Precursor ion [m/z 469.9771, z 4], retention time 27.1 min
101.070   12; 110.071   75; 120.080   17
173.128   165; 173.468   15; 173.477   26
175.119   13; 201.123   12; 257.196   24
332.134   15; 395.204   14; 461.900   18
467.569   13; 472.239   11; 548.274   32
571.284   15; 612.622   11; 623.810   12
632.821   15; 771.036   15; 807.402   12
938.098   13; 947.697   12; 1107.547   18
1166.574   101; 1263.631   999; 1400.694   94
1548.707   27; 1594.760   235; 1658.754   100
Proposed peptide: TVEM[+15.9949]HPAYTEEELRR
Probability correct: 0.90
Formula: C79H125N23O28S; Theoretical neutral mass: 1875.8785 Da; Precursor mass error: +0.4 ppm; Backbone bonds with an ion: 6 of 14; Protein: Nucleobindin-1 (NUCB1, Q02818); Species: Homo sapiens; Observed mass: 1875.879 Da
Matched peaks:
- 110.071: immonium H
- 173.128: a2
- 175.119: y1
- 201.123: b2
- 467.569: y11^3
- 548.274: y8^2
- 623.810: y10-17^2
- 1166.574: y9
- 1263.631: y10
- 1400.694: y11
- 1658.754: y13-18

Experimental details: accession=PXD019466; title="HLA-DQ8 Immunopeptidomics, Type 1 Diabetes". Source species: Homo sapiens. Peptides presented by HLA-DQ8 were immunopurified from one EBV-transformed B lymphoblastoid cell line to identify linear, spliced and modified peptides. The design is a single sample split into HPLC fractions, with no comparison between conditions. Conditions of this sample: material: B lymphoblastoid cells (EBV-transformed), HLA-DQ8 immunopurified peptides; extract: anti-HLA-DQ immunoaffinity, acid elution. The analysis was done without digesting the sample with a protease. The instrument used was Orbitrap Fusion.